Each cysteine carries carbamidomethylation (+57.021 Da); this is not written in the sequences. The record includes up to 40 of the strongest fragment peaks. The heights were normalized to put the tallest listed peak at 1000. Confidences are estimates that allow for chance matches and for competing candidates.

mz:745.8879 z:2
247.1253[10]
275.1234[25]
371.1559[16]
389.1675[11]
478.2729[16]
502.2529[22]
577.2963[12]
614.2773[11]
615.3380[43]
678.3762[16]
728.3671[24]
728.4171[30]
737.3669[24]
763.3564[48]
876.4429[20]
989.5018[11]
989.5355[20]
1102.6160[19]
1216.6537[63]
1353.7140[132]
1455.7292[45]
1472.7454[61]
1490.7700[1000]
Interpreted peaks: 577.2963 is y5; 763.3564 is y7 +GE; 876.4429 is y8 +I; 989.5355 is y9 +L; 1102.6160 is y10 +L; 1216.6537 is y11 +N; 1353.7140 is y12 +H; 275.1234 is b2 +HH; 389.1675 is b3 +N; 502.2529 is b4 +L; 615.3380 is b5 +L; 728.4171 is b6 +I; 371.1559 is b3-H2O; 247.1253 is a2; 737.3669 is parent-NH3++; 1490.7700 is parent
First choice: HHNLLIGETTAER 99%
Modifications: none | Molecular formula: C63H103N21O21 | Intensity explained: 89% | Backbone bonds with an ion: 7 of 12 | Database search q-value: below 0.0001 | Source protein: Cell shape-determining protein MreB (mreB, A0A0H3C7V4) | Neutral mass: 1489.761 Da | Order not shown by the fragments: G7-E8, T9-R13

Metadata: The sample is from Caulobacter vibrioides NA1000. Recorded for this sample: strain: NA1000; medium: PYE. Proteolysis was carried out with trypsin. The instrument was timsTOF Pro.